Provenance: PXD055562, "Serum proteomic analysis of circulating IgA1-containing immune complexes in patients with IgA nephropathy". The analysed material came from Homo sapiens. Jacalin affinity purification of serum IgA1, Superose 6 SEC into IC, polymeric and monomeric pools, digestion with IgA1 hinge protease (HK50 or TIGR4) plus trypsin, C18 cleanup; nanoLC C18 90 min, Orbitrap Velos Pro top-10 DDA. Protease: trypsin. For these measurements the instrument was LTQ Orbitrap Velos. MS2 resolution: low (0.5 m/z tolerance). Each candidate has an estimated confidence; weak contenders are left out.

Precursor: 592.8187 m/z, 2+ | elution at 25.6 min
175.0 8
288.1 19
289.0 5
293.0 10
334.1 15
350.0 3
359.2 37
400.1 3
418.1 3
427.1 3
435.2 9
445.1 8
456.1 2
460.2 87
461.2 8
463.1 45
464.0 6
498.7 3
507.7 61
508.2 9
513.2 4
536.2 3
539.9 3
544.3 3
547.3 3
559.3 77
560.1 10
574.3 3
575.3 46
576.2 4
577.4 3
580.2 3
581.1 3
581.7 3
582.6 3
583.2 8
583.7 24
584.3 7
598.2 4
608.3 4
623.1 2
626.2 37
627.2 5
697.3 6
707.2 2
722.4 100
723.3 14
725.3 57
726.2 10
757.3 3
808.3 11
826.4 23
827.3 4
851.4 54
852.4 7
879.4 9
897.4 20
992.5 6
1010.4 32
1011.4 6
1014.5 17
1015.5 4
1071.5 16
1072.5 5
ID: MAARTGHTALR (98%)
Mods: none
Formula: C48H85N19O14S
Monoisotopic mass: 1183.6244 Da
Intensity explained: 36%
Bonds covered: 4 of 10
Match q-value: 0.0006
Source protein: Coenzyme Q-binding protein COQ10 homolog B, mitochondrial (COQ10B, Q9H8M1)
Protein positions: 1-11
Neutral mass: 1183.623 Da
Stretches of unproven order: M1-H7
Assigned peaks:
175.0 8 unassigned
288.1 19 y2
289.0 5 unassigned
293.0 10 unassigned
334.1 15 unassigned
350.0 3 unassigned
359.2 37 y3
400.1 3 unassigned
418.1 3 unassigned
427.1 3 unassigned
435.2 9 unassigned
445.1 8 unassigned
456.1 2 unassigned
460.2 87 y4
461.2 8 y4 isotope
463.1 45 unassigned
464.0 6 unassigned
498.7 3 unassigned
507.7 61 unassigned
508.2 9 unassigned
513.2 4 b5-H2O
536.2 3 unassigned
539.9 3 unassigned
544.3 3 unassigned
547.3 3 unassigned
559.3 77 unassigned
560.1 10 unassigned
574.3 3 unassigned
575.3 46 unassigned
576.2 4 unassigned
577.4 3 unassigned
580.2 3 y5-NH3
581.1 3 unassigned
581.7 3 unassigned
582.6 3 unassigned
583.2 8 unassigned
583.7 24 precursor-H2O 2+
584.3 7 unassigned
598.2 4 unassigned
608.3 4 unassigned
623.1 2 unassigned
626.2 37 unassigned
627.2 5 unassigned
697.3 6 a7
707.2 2 b7-H2O
722.4 100 unassigned
723.3 14 unassigned
725.3 57 b7
726.2 10 b7 isotope
757.3 3 unassigned
808.3 11 b8-H2O
826.4 23 b8
827.3 4 b8 isotope
851.4 54 unassigned
852.4 7 unassigned
879.4 9 b9-H2O
897.4 20 b9
992.5 6 b10-H2O
1010.4 32 b10
1011.4 6 b10 isotope
1014.5 17 unassigned
1015.5 4 unassigned
1071.5 16 unassigned
1072.5 5 unassigned